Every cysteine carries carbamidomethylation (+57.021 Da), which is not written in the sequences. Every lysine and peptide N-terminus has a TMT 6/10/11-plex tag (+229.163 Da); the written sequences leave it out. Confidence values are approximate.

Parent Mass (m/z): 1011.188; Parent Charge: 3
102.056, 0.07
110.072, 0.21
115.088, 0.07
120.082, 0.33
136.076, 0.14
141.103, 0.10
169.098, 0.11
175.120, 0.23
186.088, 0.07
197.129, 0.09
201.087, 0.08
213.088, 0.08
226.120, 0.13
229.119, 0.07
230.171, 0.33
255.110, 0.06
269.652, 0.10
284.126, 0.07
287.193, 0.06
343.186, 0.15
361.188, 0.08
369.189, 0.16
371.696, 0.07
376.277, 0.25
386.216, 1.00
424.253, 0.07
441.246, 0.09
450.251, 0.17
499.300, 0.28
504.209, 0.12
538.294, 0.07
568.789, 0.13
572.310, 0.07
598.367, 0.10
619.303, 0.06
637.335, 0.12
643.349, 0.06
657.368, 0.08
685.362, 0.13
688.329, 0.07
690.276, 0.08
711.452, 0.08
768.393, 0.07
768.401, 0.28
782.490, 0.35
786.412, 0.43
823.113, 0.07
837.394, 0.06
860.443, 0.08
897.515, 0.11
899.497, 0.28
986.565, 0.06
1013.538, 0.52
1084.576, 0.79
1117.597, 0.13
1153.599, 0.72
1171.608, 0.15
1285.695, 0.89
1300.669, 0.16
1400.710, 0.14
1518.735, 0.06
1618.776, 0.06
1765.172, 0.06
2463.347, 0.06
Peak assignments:
- E immonium, 102.056
- H immonium, 110.072
- F immonium, 120.082
- Y immonium, 136.076
- int(PA-CO), 141.103
- int(PA), 169.098
- y1+, 175.120
- int(NA), 186.088
- int(AE), 201.087
- int(DP), 213.088
- int(PAG), 226.120
- int(ID), 229.119
- tag ion, 230.171
- b3++, 269.652
- int(DPA), 284.126
- b1+, 287.193
- b4++, 343.186
- y4-NH3+, 369.189
- y4+, 386.216
- b2+, 424.253
- b6-H2O++, 441.246
- b6++, 450.251
- y5+, 499.300
- int(PAGYD), 504.209
- b3+, 538.294
- y6+, 598.367
- y13++, 643.349
- a4+, 657.368
- b4+, 685.362
- y7+, 711.452
- b5-H2O+, 768.401
- y8+, 782.490
- b5+, 786.412
- y9+, 897.515
- b6+, 899.497
- b7+, 1013.538
- b8+, 1084.576
- y11+, 1117.597
- b9-H2O+, 1153.599
- b9+, 1171.608
- y13+, 1285.695
- b10-H2O+, 1300.669
- y14+, 1400.710
Possible peptides:
  GHNFTLNASFAEIDPAGYDALVIPGGR (confidence 99%)
Modified residues: only the fixed ones
Theoretical neutral mass: 3030.5402 Da
Cleavages seen: 19 of 26
Source protein: DJ-1/PfpI family protein (thiJ, Q0KEM7)
Protein positions: 63-89
Protein's organism: Cupriavidus necator
Neutral mass: 3030.542 Da
Residues whose order the peaks leave open: F10-I13, P15-A16, G17-Y18, P24-G26

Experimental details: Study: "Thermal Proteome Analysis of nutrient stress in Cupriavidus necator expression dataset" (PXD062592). Sample: Cupriavidus necator H16. The sample: strain: H16; material: cells. Digestion protease: trypsin. Instrument of acquisition: Q Exactive. Where isotope peaks gave a fragment's charge, it was converted to its singly charged m/z.